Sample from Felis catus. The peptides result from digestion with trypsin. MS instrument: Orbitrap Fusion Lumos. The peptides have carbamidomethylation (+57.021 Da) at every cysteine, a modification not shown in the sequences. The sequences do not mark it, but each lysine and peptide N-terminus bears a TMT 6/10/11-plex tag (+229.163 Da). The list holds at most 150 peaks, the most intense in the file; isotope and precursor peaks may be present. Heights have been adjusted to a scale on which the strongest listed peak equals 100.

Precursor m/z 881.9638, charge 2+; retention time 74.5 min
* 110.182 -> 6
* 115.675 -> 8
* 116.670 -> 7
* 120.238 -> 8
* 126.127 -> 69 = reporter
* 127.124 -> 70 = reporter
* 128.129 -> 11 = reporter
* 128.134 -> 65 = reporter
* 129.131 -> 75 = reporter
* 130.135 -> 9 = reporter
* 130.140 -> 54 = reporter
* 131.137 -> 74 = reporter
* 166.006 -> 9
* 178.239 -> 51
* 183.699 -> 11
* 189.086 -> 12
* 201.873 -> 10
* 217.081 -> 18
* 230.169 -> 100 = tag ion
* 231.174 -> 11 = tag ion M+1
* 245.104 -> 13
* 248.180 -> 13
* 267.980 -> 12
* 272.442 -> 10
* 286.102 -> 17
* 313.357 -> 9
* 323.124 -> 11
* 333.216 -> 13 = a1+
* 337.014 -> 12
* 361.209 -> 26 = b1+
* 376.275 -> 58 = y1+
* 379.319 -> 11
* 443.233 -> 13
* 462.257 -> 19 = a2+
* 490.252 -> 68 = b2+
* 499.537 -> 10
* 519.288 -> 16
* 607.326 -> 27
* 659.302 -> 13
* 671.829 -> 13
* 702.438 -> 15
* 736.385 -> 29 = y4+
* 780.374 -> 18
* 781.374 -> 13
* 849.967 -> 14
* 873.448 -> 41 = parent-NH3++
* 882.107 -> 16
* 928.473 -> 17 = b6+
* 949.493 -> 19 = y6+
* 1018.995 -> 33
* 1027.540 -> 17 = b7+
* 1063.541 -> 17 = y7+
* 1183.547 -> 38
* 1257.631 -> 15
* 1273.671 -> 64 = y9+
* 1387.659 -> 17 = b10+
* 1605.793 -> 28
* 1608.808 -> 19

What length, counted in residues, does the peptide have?
Residues: 11.

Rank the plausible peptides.
MEPLNNVCAEK
Conf.: near certain
Lower-ranked matches: nothing close

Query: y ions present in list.
y1, y4, y6, y7 and y9.

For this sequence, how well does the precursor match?
The computed m/z is 881.9652; the error is therefore -1.6 ppm.

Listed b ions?
b1, b2, b6, b7 and b10.